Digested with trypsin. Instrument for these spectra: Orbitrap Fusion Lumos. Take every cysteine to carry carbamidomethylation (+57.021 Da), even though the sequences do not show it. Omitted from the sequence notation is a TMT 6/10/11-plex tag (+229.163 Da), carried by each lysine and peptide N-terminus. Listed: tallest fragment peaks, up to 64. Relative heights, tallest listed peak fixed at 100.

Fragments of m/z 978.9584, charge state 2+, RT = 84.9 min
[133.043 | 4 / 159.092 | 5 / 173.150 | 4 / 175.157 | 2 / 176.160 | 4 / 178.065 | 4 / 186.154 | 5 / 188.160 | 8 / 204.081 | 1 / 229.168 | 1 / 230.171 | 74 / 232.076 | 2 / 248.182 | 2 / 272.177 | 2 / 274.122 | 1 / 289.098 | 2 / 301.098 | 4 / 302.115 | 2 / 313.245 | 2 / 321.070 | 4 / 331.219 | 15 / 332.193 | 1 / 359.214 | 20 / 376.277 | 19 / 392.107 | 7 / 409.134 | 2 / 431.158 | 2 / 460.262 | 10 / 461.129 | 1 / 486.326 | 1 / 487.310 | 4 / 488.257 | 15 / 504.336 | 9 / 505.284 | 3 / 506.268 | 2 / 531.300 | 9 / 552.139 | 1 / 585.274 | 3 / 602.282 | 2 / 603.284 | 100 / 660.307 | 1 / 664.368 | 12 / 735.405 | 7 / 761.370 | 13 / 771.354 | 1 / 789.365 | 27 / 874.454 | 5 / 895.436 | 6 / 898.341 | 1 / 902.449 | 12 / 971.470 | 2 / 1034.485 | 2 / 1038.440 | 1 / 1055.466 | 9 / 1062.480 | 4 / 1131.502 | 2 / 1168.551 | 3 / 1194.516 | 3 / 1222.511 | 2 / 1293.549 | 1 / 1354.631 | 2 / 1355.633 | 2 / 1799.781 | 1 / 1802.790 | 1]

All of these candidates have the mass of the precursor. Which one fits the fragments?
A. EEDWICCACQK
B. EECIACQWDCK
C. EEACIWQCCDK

Choose A, EEDWICCACQK.

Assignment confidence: confident
Identified fragments:
* 376.277 = y_1+
* 504.336 = y_2+
* 664.368 = y_3+
* 735.405 = y_4+
* 895.436 = y_5+
* 1055.466 = y_6+
* 1168.551 = y_7+
* 1354.631 = y_8+
* 359.214 = b_1+
* 488.257 = b_2+
* 603.284 = b_3+
* 789.365 = b_4+
* 902.449 = b_5+
* 1062.480 = b_6+
* 1222.511 = b_7+
* 1293.549 = b_8+
* 486.326 = y_2-H2O+
* 487.310 = y_2-NH3+
* 1038.440 = y_6-NH3+
* 585.274 = b_3-H2O+
* 771.354 = b_4-H2O+
* 331.219 = a_1+
* 460.262 = a_2+
* 761.370 = a_4+
* 874.454 = a_5+
* 1034.485 = a_6+
* 1194.516 = a_7+
* 204.081 = internal CA-CO
* 232.076 = internal CA
* 274.122 = internal IC
* 289.098 = internal CQ
* 302.115 = internal DW
* 321.070 = internal CC
* 392.107 = internal CCA
* 431.158 = internal EDW
* 552.139 = internal CCAC
* 133.043 = imm C(cam)
* 159.092 = imm W
* 230.171 = whole tag
* 1355.633 = y_8+ isotope